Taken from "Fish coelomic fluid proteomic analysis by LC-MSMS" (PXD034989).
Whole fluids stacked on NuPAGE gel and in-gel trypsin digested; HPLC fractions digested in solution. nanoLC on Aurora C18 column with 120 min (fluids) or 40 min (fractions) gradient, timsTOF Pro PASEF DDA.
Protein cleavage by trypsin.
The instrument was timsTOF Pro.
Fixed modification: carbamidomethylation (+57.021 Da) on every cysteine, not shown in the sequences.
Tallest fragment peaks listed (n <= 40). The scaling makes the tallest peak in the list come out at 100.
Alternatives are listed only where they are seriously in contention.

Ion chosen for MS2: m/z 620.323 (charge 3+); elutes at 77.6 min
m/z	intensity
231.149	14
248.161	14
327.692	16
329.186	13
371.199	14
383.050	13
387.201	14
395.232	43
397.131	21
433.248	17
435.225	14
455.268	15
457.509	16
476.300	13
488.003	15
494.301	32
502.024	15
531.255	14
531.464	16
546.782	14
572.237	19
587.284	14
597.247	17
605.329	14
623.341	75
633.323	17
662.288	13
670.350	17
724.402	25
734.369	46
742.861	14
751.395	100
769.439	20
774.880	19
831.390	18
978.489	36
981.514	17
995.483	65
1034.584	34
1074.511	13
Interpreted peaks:
* 248.161 = y2 +TK
* 395.232 = y3 +F
* 494.301 = y4 +V
* 623.341 = y5 +E
* 751.395 = y6 +Q
* 995.483 = b8
* 605.329 = y5-H2O
* 734.369 = y6-NH3
Candidate sequences:
1) FKLEYAQDLQEVFTK [90%]
Mods: none; Elemental formula: C87H131N19O26; Monoisotopic mass: 1857.9513 Da; Matched intensity: 42%; Cleavages seen: 6 of 14; Measured neutral mass: 1857.947 Da; Stretches of unproven order: F1-D8, T14-K15